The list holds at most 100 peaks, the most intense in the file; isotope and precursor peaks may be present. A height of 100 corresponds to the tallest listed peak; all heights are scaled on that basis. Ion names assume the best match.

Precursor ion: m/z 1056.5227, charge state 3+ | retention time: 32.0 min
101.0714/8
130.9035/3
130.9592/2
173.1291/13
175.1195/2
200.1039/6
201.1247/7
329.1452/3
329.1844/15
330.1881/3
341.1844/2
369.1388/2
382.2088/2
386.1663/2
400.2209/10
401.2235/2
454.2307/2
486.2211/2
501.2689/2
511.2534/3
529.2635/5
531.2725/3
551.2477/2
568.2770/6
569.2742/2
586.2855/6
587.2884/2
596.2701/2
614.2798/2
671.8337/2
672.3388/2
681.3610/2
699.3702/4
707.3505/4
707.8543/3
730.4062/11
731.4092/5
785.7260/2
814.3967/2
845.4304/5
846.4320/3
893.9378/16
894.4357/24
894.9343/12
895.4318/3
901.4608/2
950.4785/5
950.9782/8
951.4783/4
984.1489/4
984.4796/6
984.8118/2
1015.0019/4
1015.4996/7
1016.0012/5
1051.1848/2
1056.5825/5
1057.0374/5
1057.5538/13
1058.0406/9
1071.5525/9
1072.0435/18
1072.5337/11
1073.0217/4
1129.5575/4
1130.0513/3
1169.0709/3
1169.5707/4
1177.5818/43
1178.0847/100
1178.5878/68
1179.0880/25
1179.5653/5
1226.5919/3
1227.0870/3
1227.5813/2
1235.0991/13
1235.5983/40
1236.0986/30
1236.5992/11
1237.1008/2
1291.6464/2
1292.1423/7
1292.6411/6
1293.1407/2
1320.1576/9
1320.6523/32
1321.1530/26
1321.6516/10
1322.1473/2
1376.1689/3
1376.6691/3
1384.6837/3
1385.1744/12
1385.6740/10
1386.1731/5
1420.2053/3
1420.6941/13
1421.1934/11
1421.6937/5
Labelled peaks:
* 175.1195 = y1+
* 531.2725 = y4+
* 730.4062 = y6+
* 845.4304 = y7+
* 671.8337 = y11++
* 707.3505 = y12++
* 893.9378 = y15++
* 950.4785 = y16++
* 1015.0019 = y17++
* 1071.5525 = y18++
* 1177.5818 = y20++
* 1235.0991 = y21++
* 1291.6464 = y22++
* 1320.1576 = y23++
* 1384.6837 = y24++
* 1420.2053 = y25++
* 201.1247 = b2+
* 329.1844 = b3+
* 400.2209 = b4+
* 529.2635 = b5+
* 586.2855 = b6+
* 699.3702 = b7+
* 814.3967 = b8+
* 1169.0709 = y20-NH3++
* 1226.5919 = y21-NH3++
* 1376.1689 = y24-NH3++
* 382.2088 = b4-H2O+
* 511.2534 = b5-H2O+
* 568.2770 = b6-H2O+
* 681.3610 = b7-H2O+
* 894.4357 = b9-NH3+
* 173.1291 = a2+
* 501.2689 = a5+
* 200.1039 = internal QA
* 329.1452 = internal QAE
* 386.1663 = internal QAEG
* 101.0714 = imm. Q
* 330.1881 = b3+ isotope
* 401.2235 = b4+ isotope
* 587.2884 = b6+ isotope
* 672.3388 = y11++ isotope
* 707.8543 = y12++ isotope
* 731.4092 = y6+ isotope
* 846.4320 = y7+ isotope
* 895.4318 = b9-NH3+ isotope
* 950.9782 = y16++ isotope
* 951.4783 = y16++ 2nd isotope
* 1015.4996 = y17++ isotope
* 1016.0012 = y17++ 2nd isotope
* 1169.5707 = y20-NH3++ isotope
* 1178.0847 = y20++ isotope
* 1178.5878 = y20++ 2nd isotope
* 1179.0880 = y20++ 3rd isotope
* 1227.0870 = y21-NH3++ isotope
* 1227.5813 = y21-NH3++ 2nd isotope
* 1376.6691 = y24-NH3++ isotope
Peptide: SIQAEGIDPDIEIPFEAPREDDAKPMQR
Confidence in the match: almost certain
Mods: none
Chemical formula: C136H215N37O48S
Monoisotopic mass: 3166.5241 Da
Precursor error: +7.0 ppm
Species: Nitratidesulfovibrio vulgaris
Neutral mass: 3166.546 Da

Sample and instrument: The study covers Nitratidesulfovibrio vulgaris str. Hildenborough and Methanococcus maripaludis S2. Experimental condition: material: whole cells; medium: CCMA medium, anaerobic, 37 °C; time: stationary phase. Proteins were digested with trypsin. Fragmentation: HCD; instrument: Orbitrap Exploris 480.